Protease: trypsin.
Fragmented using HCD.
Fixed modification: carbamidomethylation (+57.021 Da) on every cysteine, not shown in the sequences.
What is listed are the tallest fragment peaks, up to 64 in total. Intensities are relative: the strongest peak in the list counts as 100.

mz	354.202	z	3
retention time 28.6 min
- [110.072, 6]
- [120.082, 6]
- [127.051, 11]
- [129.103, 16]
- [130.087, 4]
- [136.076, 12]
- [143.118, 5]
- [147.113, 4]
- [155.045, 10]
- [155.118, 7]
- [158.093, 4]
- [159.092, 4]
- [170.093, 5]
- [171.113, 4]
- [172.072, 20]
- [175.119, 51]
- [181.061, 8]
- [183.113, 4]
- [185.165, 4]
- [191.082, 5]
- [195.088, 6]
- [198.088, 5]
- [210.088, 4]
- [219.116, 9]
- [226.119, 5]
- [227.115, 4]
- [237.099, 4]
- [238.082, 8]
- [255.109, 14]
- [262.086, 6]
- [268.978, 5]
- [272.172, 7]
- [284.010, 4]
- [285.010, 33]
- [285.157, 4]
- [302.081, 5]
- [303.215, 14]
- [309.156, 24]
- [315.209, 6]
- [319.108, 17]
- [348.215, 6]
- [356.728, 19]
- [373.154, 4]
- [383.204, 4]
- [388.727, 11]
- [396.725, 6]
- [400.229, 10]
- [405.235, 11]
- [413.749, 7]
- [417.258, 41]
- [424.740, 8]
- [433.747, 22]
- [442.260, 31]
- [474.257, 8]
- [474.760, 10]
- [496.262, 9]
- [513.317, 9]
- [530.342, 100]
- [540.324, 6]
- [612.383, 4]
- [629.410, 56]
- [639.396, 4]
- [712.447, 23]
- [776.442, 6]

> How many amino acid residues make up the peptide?
Number of residues: 9.

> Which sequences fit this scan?
LGNM[Oxidation]VLNKR, probability 99%

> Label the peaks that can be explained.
{"a2+": 143.12, "y1-NH3+": 158.09, "b2+": 171.11, "GN internal": 172.07, "y1+": 175.12, "NM[Oxidation] internal": 262.09, "b3+": 285.16, "y2+": 303.22, "y5++": 315.21, "GNM[Oxidation] internal": 319.11, "y6-CH4SO++": 356.73, "y6++": 388.73, "y3-NH3+": 400.23, "y3+": 417.26, "y8-CH4SO++": 442.26, "y8++": 474.26, "y4-NH3+": 513.32, "y4+": 530.34, "y5-NH3+": 612.38, "y5+": 629.41, "y6-CH4SO+": 712.45, "y6+": 776.44}

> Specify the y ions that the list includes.
y1, y2, y3, y4, y5, y6 and y8.

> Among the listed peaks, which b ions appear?
b2 and b3.

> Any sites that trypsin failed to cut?
The sequence shows 1: after K8.